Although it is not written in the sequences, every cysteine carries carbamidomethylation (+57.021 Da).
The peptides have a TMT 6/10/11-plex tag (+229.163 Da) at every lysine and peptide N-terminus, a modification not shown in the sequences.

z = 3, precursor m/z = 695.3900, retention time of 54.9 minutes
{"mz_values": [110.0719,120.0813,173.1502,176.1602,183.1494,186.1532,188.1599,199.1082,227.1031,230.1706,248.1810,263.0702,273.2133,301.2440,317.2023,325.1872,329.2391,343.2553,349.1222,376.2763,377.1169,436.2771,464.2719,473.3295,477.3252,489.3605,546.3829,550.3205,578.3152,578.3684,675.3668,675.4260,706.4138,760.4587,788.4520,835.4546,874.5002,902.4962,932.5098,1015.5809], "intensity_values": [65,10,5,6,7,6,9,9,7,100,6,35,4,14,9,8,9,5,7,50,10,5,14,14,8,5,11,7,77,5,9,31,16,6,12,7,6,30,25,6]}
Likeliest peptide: SFNPINLHPECGIK
Assignment confidence: 99%
Modified residues: only the fixed ones; Elemental formula: C88[13C]8H152N22[15N]2O25S; Mass error: +9.2 ppm; Explained intensity: 73%; Bonds covered: 13 of 13; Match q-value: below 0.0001; Neutral mass: 2083.148 Da; Order not shown by the fragments: none
Explained peaks: y1 at 376.2763; y2 at 489.3605; y3 at 546.3829; y4 at 706.4138; y5 at 835.4546; y6 at 932.5098; b1 at 317.2023; b2 at 464.2719; b3 at 578.3152; b4 at 675.3668; b5 at 788.4520; b6 at 902.4962; b7 at 1015.5809; a2 at 436.2771; a3 at 550.3205; a5 at 760.4587; a6 at 874.5002; internal PE-CO at 199.1082; internal PE at 227.1031; internal NPI at 325.1872; imm(H) at 110.0719; imm(F) at 120.0813; whole tag at 230.1706

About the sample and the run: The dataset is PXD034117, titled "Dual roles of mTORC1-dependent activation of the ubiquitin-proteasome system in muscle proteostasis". organism=Mus musculus. Sample conditions: material: skeletal muscle. Enzyme used for proteolysis: trypsin. Instrument = Q Exactive HF.